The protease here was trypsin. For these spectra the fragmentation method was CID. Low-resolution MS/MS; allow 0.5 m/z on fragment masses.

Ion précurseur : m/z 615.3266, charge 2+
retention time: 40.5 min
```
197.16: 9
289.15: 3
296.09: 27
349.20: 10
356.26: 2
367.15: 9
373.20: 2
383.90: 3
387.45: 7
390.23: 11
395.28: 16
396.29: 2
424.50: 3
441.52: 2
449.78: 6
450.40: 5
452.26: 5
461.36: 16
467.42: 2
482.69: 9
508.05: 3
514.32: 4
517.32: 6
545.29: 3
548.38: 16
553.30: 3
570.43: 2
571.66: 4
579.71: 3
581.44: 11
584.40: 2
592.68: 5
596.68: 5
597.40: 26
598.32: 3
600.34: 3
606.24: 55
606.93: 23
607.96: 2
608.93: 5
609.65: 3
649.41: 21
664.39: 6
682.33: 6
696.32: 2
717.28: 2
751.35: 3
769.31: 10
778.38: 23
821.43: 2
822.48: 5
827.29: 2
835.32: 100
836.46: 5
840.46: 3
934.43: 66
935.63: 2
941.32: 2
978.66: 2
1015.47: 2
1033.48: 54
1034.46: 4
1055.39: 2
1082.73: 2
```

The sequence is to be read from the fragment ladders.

The precursor m/z of 615.3266 at charge 2+ translates to a neutral mass of 1228.639 Da.

The y series goes from the C-terminus, and its starting value is water plus a proton (19.018):
y2 289.15: +270.13 = tentatively N + R, order unknown
y3 390.23: +101.08 = T
y4 461.36: +71.13 = A
y5 548.38: +87.02 = S
y6 649.41: +101.03 = T
y7 778.38: +128.97 = E
y8 835.32: +56.94 = G
y9 934.43: +99.11 = V
y10 1033.48: +99.05 = V
MH+ minus the last y ion: 196.17 = tentatively P + V, order unknown

b series from the N-terminal end, starting value H+ (1.007):
b2 197.16: +196.15 = tentatively P + V, order unknown
b3 296.09: +98.93 = V
b4 395.28: +99.19 = V
b5 452.26: +56.98 = G
b6 581.44: +129.18 = E
b7 682.33: +100.89 = T
b8 769.31: +86.98 = S
b9 840.46: +71.15 = A
End of the b ladder to MH+ - H2O: 371.18 = a stretch that the mass alone does not identify

The steps fix (196.15 Da)VVGETSAT(270.13 Da), where a mass stands for residues that they leave open.

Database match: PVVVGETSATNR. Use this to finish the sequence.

196.15 = PV (calculated 196.121)
270.13 = NR (calculated 270.144)
The peptide's calculated mass is 1228.641 Da.

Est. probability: 99%
Ion assignments:
mz,ion
835.32,y8+
934.43,y9+
606.24,prec-H2O++
1033.48,y10+
296.09,b3+
778.38,y7+
649.41,y6+
548.38,y5+
461.36,y4+
395.28,b4+
390.23,y3+
581.44,b6+
769.31,b8+
197.16,b2+
367.15,a4+
664.39,b7-H2O+
517.32,y10++
682.33,b7+
452.26,b5+
836.46,y8+ iso1
822.48,b9-H2O+
1034.46,y10+ iso1
289.15,y2+
840.46,b9+
751.35,b8-H2O+
553.30,a6+
935.63,y9+ iso1
373.20,y3-NH3+
396.29,b4+ iso1